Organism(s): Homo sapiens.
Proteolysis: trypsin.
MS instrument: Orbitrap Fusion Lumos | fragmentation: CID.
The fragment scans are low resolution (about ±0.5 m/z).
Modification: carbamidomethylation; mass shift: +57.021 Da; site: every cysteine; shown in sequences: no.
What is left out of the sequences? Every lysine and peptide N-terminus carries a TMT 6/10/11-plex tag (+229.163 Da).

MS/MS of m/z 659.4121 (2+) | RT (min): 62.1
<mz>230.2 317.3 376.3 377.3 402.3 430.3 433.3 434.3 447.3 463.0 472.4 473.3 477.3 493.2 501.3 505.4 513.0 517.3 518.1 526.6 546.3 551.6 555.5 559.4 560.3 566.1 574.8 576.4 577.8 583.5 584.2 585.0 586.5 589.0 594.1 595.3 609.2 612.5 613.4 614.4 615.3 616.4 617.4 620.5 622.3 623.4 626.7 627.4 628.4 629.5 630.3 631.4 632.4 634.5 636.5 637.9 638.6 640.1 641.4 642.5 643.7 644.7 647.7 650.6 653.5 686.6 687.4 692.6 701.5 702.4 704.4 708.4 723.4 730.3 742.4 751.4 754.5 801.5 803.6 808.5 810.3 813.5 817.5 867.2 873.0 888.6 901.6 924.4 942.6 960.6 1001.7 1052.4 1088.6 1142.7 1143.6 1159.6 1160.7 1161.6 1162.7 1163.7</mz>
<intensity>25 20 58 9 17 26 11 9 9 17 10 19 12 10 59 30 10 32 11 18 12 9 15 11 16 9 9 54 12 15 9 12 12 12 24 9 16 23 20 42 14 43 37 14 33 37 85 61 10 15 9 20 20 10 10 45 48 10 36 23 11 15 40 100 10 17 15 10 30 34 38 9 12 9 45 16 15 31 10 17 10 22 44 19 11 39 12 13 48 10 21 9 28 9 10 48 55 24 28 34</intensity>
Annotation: 376.3 y1, 505.4 y2, 576.4 y3, 704.4 y4, 817.5 y5, 888.6 y6, 1001.7 y7, 317.3 b1, 430.3 b2, 501.3 b3, 614.4 b4, 742.4 b5, 813.5 b6, 942.6 b7, 559.4 y3-NH3, 402.3 a2, 473.3 a3, 650.6 precursor-H2O^2, 377.3 y1 iso1, 615.3 b4 iso1
Peptide call: SLALQAEK 99%
Theoretical neutral mass: 1316.8069 Da
Precursor mass error: +2.0 ppm
Intensity explained: 31%
Bond coverage: 7 of 7
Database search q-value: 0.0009
Protein: Tumor necrosis factor alpha-induced protein 8-like protein 2 (TNFAIP8L2, Q6P589)
Organism: Homo sapiens
Precursor neutral mass: 1316.810 Da
Order taken from the database: none